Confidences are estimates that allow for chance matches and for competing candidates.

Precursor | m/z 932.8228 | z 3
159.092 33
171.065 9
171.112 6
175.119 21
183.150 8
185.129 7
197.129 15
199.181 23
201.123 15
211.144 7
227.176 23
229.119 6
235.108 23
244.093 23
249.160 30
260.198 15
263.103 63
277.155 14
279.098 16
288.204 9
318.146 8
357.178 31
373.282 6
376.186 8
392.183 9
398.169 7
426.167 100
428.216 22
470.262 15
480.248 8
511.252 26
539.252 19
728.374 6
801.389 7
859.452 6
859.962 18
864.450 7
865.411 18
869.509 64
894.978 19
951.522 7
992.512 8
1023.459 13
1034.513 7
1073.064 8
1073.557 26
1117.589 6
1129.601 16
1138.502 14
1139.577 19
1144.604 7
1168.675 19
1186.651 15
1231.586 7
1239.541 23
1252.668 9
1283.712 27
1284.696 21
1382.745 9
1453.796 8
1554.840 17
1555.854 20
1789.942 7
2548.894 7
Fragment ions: 235.108 is a(2), 260.198 is y(2), 263.103 is b(2), 357.178 is internal LDQ, 373.282 is y(3), 392.183 is internal DYI, 398.169 is a(3), 426.167 is b(3), 428.216 is internal DQLA, 470.262 is internal ILDQ, 511.252 is a(4), 539.252 is b(4), 859.452 is y(16)^2, 869.509 is y(8), 894.978 is y(17)^2, 951.522 is y(18)^2, 1073.064 is y(20)^2, 1129.601 is y(21)^2, 1168.675 is y(11), 1283.712 is y(12), 1382.745 is y(13), 1453.796 is y(14), 1554.840 is y(15), 1555.854 is y(15) 13C
Call: FDYILDQLAYTAVDNGKPVNADLIK - almost certain, 99%
PTMs: none
Formula: C128H198N30O40
Calculated mass: 2795.4382 Da
Precursor error: +3.0 ppm
Share of listed intensity explained: 51%
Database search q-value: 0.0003
Neutral mass: 2795.447 Da

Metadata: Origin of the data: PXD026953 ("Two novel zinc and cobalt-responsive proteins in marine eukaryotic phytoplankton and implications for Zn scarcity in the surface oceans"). The protease used was trypsin. Analysis was carried out on Q Exactive.